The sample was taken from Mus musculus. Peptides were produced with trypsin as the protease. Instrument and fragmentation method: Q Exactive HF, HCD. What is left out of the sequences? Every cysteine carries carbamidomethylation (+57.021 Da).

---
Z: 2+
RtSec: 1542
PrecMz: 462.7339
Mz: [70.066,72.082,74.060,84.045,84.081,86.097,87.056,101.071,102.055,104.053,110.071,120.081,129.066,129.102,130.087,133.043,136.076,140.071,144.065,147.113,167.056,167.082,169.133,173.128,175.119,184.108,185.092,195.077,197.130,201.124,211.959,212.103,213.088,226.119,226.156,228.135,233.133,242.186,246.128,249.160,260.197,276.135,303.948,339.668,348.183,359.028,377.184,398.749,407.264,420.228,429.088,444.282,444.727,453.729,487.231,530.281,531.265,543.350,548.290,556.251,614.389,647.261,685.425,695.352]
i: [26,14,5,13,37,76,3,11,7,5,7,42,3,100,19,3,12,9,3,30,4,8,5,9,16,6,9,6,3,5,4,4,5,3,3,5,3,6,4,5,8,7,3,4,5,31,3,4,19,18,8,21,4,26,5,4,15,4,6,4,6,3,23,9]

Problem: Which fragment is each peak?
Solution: 74.060 imm. T | 84.045 imm. Q-NH3 | 84.081 imm. K-NH3 | 86.097 imm. L/I | 101.071 a1 | 120.081 imm. F | 129.102 y1-H2O | 130.087 y1-NH3 | 133.043 imm. C(cam) | 147.113 y1 | 212.103 b2-H2O | 213.088 b2-NH3 | 242.186 y2-H2O | 260.197 y2 | 339.668 y5-NH3²⁺ | 348.183 y5²⁺ | 377.184 b3 | 420.228 y3 | 453.729 prec-H2O²⁺ | 487.231 b4-H2O | 531.265 y4-NH3 | 548.290 y4 | 647.261 b5-H2O | 695.352 y5

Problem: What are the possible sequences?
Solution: QTFQCLK (high, 99%)

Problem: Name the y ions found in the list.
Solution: y1, y2, y3, y4 and y5.

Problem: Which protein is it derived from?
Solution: Leucine--tRNA ligase, cytoplasmic (Lars1, Q8BMJ2), residues 544 to 550.